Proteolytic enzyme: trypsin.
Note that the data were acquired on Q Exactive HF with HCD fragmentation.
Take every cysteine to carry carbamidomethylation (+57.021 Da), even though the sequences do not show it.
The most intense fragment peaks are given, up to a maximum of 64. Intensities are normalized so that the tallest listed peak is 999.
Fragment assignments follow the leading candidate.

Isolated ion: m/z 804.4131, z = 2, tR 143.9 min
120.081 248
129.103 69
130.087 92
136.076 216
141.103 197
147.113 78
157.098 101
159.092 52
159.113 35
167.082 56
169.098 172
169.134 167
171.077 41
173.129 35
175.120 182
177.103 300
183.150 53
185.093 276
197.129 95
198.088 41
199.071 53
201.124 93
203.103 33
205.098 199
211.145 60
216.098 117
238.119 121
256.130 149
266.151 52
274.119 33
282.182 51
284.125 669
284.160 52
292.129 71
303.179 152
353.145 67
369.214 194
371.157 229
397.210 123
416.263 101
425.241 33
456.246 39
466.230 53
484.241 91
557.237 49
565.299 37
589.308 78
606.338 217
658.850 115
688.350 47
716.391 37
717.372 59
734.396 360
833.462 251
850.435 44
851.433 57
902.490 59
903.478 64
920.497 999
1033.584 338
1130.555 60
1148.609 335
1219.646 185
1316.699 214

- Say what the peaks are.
  175.120 -> y1; 303.179 -> y2; 416.263 -> y3; 606.338 -> y4; 734.396 -> y5; 833.462 -> y6; 920.497 -> y7; 1033.584 -> y8; 1148.609 -> y9; 1219.646 -> y10; 1316.699 -> y11; 658.850 -> y11²⁺; 205.098 -> b2; 292.129 -> b3; 589.308 -> y4-NH3; 717.372 -> y5-NH3; 902.490 -> y7-H2O; 903.478 -> y7-NH3; 274.119 -> b3-H2O; 557.237 -> b6-H2O; 177.103 -> a2; 141.103 -> internal PA-CO; 157.098 -> internal SP-CO; 167.082 -> internal SP-H2O; 169.098 -> internal PA; 173.129 -> internal IS-CO; 185.093 -> internal SP; 201.124 -> internal IS; 238.119 -> internal SPA-H2O; 256.130 -> internal SPA; 284.125 -> internal PAD; 371.157 -> internal SPAD; 397.210 -> internal PADI; 484.241 -> internal PADIS; 120.081 -> imm(F); 159.092 -> imm(W)

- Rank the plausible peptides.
  GFSPADISVQW(kyn)LQR (0.90)

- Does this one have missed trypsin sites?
  It has none.